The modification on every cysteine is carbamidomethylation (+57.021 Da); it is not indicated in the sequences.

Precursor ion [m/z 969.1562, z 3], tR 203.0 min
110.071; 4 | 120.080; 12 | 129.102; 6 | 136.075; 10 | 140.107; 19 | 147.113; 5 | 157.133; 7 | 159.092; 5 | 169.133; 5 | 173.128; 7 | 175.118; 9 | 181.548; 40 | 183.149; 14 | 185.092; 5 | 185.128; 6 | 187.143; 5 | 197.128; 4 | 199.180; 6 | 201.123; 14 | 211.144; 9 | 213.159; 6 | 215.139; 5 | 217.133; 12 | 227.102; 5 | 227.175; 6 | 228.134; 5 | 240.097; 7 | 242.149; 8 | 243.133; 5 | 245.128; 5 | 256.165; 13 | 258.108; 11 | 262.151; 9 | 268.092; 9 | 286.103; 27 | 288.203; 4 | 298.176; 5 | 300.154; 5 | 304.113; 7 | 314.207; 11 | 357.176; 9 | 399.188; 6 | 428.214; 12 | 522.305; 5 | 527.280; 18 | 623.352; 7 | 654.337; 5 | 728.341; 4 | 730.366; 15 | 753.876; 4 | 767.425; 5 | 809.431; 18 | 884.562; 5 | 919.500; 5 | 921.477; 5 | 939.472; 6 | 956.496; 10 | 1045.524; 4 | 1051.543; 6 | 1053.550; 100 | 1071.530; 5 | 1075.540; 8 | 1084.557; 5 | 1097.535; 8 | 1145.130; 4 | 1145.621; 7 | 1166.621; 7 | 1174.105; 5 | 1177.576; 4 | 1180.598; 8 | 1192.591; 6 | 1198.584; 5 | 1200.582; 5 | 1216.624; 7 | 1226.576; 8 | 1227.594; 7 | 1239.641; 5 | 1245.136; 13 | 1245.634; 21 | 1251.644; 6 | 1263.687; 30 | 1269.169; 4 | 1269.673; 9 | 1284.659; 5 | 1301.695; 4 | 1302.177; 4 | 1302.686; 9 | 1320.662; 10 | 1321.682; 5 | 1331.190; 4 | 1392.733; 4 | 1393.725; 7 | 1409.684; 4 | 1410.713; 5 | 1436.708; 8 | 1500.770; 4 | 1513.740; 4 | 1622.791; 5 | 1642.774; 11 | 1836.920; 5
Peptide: DSTLGGK[Propionyl]AFHITNDEPIPFWTFLSR
Reliability: 85%
Could also be: something unlisted (15%)
Mods: propionylation on K7
Calculated mass: 2904.4446 Da
Precursor mass error: +0.7 ppm
Bonds covered: 13 of 24
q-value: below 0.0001
Source protein: Sterol-4-alpha-carboxylate 3-dehydrogenase, decarboxylating (NSDHL, Q15738)
Position in protein: 257-281
Neutral mass: 2904.447 Da
Peak identities: 1053.55 y8 | 1263.69 y10 | 286.10 b3-H2O | 1245.63 y21 2+ iso1 | 527.28 y8 2+ | 809.43 y6 | 1245.14 y21 2+ | 120.08 imm F | 1642.77 b15 | 956.50 y7 | 262.15 y2 | 175.12 y1 | 623.35 y5 | 304.11 b3 | 1393.73 y11 iso1 | 1216.62 y20 2+ | 1192.59 b21 2+ | 399.19 b4-H2O | 939.47 y7-NH3 | 245.13 y2-NH3 | 159.09 imm W | 228.13 internal-LGG | 1284.66 b12 | 522.31 y4 | 1513.74 b14 | 110.07 imm H | 1392.73 y11

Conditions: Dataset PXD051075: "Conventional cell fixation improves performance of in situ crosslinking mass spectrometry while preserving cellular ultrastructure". Organisms in this study: Escherichia coli and Homo sapiens. Enzyme used for proteolysis: trypsin. How were the spectra acquired? On Orbitrap Eclipse, using HCD.